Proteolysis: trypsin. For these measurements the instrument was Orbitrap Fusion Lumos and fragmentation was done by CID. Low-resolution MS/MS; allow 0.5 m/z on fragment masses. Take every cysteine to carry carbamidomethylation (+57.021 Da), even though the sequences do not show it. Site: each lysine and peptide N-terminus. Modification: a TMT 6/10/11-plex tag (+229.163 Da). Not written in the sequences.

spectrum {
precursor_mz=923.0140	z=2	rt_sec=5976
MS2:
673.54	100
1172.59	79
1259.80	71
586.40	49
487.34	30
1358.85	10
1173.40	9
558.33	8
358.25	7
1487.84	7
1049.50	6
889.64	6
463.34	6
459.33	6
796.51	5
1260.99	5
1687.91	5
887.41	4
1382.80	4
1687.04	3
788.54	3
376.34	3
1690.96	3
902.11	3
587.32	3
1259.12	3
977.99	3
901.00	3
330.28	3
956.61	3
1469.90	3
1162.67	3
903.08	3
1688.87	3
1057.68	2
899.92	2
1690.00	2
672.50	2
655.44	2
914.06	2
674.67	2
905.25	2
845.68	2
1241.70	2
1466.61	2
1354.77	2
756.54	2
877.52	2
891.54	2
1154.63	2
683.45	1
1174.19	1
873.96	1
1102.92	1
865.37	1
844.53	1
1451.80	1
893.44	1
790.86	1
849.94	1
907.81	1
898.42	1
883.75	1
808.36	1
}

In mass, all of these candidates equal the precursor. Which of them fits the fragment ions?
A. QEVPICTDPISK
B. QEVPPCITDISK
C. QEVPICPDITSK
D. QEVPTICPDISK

Best fit: A
Matches among the b and y ions: 20 for A, 14 for B, 16 for C and 15 for D.

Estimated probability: 0.99
Labelled peaks:
- 673.54: y4
- 1172.59: b8
- 1259.80: y9
- 586.40: b3
- 487.34: b2
- 1358.85: y10
- 1173.40: b8 M+1
- 558.33: a3
- 358.25: b1
- 1487.84: y11
- 1049.50: y7
- 889.64: y6
- 463.34: y2
- 459.33: a2
- 796.51: b5
- 1260.99: y9 M+1
- 1382.80: b10
- 788.54: y5
- 376.34: y1
- 587.32: b3 M+1
- 330.28: a1
- 956.61: b6
- 1162.67: y8
- 1057.68: b7
- 914.06: precursor-H2O^2
- 674.67: y4 M+1
- 1154.63: b8-H2O
- 683.45: b4
- 1451.80: b11-H2O